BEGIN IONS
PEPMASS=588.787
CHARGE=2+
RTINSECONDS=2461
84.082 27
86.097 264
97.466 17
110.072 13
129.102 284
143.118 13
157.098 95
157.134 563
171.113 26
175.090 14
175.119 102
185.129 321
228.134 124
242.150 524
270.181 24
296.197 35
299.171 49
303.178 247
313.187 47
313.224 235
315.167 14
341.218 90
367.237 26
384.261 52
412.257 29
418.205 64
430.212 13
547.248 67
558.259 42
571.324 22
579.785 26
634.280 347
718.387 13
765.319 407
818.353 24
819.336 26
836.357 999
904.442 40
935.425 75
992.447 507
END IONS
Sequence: ALGVAMSEDGAR, 99%
PTMs: none; Calculated mass: 1175.5605 Da; Share of listed intensity explained: 94%; Bonds covered: 9 of 11; Measured neutral mass: 1175.559 Da
Peak identities: 836.357 y8; 157.134 a2; 242.150 b3; 992.447 y10; 765.319 y7; 634.280 y6; 185.129 b2; 129.102 GV-CO internal; 86.097 L/I immonium; 303.178 y3; 313.224 a4; 228.134 GVA internal; 175.119 y1; 157.098 GV internal; 341.218 b4; 935.425 y9; 547.248 y5; 418.205 y4; 384.261 a5; 412.257 b5; 171.113 LG internal; 579.785 parent-H2O++; 819.336 y8-NH3; 270.181 LGV internal; 818.353 y8-H2O; 143.118 LG-CO internal

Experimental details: Source species: Methylocystis hydrogenophila. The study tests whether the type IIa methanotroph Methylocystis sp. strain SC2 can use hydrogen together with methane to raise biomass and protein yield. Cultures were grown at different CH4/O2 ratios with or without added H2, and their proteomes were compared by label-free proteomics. Sample conditions: strain: SC2; material: cells. Protease for the digest: trypsin. Data were collected on Q Exactive.